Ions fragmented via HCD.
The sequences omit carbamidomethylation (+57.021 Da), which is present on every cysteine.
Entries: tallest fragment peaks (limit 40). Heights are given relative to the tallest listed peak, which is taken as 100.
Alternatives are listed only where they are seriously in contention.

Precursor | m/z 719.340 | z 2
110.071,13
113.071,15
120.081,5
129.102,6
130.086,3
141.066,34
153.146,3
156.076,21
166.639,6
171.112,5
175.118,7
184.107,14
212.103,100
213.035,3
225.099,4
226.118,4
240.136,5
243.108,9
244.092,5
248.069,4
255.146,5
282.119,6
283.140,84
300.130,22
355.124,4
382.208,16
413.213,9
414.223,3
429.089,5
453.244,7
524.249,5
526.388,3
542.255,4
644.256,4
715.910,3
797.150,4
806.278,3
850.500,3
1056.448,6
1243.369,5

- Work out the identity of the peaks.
  156.08 (y1); 243.11 (y2); 300.13 (y3); 413.21 (y4); 542.26 (y5); 1056.45 (y10); 141.07 (b1); 212.10 (b2); 283.14 (b3); 382.21 (b4); 453.24 (b5); 225.10 (y2-18); 282.12 (y3-18); 524.25 (y5-18); 113.07 (a1); 184.11 (a2); 255.15 (a3); 171.11 (AV internal); 244.09 (EN internal); 110.07 (Imm-H)

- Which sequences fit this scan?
  * (+43.01)-PAAVAAENEEIGSH (prob. 99%)

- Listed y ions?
  y1, y2, y3, y4, y5 and y10.

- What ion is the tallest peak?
  m/z: 212.103 | Ion: b2 | Description: the first 2 residues (PA), charge 1+

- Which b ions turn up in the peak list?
  b1, b2, b3, b4 and b5.